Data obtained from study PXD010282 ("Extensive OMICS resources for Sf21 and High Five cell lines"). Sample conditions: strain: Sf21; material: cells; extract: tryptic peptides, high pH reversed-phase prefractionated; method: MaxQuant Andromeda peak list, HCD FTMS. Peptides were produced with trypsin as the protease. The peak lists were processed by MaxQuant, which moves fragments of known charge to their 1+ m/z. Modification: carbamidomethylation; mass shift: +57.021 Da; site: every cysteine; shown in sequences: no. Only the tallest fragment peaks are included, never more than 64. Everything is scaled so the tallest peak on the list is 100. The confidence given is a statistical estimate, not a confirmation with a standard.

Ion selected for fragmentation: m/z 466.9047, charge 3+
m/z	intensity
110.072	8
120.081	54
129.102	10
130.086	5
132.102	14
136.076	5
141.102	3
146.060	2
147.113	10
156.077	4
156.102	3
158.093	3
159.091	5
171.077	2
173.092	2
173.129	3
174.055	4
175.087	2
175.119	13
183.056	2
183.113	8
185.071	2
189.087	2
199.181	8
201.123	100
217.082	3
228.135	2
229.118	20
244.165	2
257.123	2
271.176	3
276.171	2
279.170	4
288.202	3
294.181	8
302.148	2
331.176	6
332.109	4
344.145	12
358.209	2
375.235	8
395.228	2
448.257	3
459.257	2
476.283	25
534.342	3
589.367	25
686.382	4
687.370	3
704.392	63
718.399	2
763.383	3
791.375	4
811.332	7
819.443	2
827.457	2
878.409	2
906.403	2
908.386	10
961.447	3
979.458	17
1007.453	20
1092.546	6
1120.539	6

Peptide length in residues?
12 residues in total.

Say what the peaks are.
ion	m/z
y1	132.102
y2	279.170
b2	217.082
b3	332.109
b7	811.332
b8	908.386
b9	1007.453
b10	1120.539
a2	189.087
a9	979.458
a10	1092.546
imm. H	110.072
imm. F	120.081

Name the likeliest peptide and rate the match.
#1 TDDAHDRPVLFL	99%

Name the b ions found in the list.
b2, b3, b7, b8, b9 and b10.

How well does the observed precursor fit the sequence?
Expected m/z 466.9053; deviation -1.2 ppm.